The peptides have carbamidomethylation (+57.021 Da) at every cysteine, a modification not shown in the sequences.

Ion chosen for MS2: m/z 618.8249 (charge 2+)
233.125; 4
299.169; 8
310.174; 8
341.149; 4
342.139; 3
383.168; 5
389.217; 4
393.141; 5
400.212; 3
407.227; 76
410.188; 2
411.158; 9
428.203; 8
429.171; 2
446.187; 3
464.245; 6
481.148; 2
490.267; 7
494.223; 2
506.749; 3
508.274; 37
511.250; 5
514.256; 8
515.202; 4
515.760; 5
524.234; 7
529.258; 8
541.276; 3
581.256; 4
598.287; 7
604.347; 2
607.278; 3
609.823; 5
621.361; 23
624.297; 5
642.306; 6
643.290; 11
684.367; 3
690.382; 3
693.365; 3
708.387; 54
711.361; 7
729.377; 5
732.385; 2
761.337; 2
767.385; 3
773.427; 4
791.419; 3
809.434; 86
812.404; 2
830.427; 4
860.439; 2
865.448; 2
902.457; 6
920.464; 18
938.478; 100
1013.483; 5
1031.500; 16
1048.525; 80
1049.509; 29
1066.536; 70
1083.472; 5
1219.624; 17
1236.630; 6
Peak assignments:
y(2) +YK: 310.174
y(3) +P: 407.227
y(4) +T: 508.274
y(5) +L: 621.361
y(6) +S: 708.387
y(7) +T: 809.434
y(8) +E: 938.478
y(9) +Q: 1066.536
b(3) +GLQ: 299.169
b(5) +ET: 529.258
b(7) +SL: 729.377
b(8) +T: 830.427
y(3)-H2O: 389.217
y(4)-H2O: 490.267
y(6)-H2O: 690.382
y(7)-H2O: 791.419
y(8)-H2O: 920.464
y(9)-H2O: 1048.525
y(9)-NH3: 1049.509
b(5)-H2O: 511.250
b(6)-H2O: 598.287
b(7)-H2O: 711.361
b(8)-H2O: 812.404
precursor-H2O(2+): 609.823
int QETS: 446.187
Top candidate: GLQETSLTPYK
Confidence: very strong
Modifications: none
Formula: C55H89N13O19
Error: -3.7 ppm
Cleavages seen: 8 of 10
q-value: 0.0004
Order taken from the database: G1-L2, Y10-K11

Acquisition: Protease: trypsin. The measurements were made on timsTOF Pro.